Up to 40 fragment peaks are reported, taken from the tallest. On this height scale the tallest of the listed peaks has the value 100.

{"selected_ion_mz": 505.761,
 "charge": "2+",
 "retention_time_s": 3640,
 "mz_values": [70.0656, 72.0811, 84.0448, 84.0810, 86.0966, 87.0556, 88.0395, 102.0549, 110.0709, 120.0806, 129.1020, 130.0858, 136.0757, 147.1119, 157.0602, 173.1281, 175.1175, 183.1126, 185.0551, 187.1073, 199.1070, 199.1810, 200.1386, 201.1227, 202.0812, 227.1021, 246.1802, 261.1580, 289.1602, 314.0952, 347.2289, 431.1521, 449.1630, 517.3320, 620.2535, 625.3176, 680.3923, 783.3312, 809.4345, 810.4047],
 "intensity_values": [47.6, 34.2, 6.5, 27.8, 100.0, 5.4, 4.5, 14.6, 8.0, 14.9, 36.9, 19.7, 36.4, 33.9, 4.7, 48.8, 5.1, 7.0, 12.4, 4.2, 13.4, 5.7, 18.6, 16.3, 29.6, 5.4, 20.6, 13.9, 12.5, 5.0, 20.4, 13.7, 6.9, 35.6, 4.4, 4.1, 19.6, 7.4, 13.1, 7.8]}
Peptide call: SNEYGITVK [almost certain, 99%]
Formula: C44H71N11O16
Monoisotopic mass: 1009.5080 Da
Share of listed intensity explained: 73%
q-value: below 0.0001
Protein match: Nuclear protein localization protein 4 (NPL4, P33755)
Taxon: Saccharomyces cerevisiae
Stretches of unproven order: S1-N2, G5-I6
Interpreted peaks: 72.0811: imm V | 84.0448: imm E-H2O | 84.0810: imm K-NH3 | 86.0966: imm L/I | 87.0556: imm N | 102.0549: imm E | 129.1020: y1-H2O+ | 130.0858: y1-NH3+ | 136.0757: imm Y | 147.1119: y1+ | 173.1281: TV-CO internal | 183.1126: TV-H2O internal | 185.0551: b2-NH3+ | 201.1227: TV internal | 202.0812: b2+ | 246.1802: y2+ | 314.0952: b3-NH3+ | 347.2289: y3+ | 517.3320: y5+ | 680.3923: y6+ | 809.4345: y7+

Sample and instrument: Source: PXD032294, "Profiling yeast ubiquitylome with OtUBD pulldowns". Sample: Saccharomyces cerevisiae. Conditions of this sample: material: whole cell lysate, affinity pulldown eluate; medium: YPD; time: mid-exponential phase. Digested with trypsin. Mass spectrometer: Q Exactive.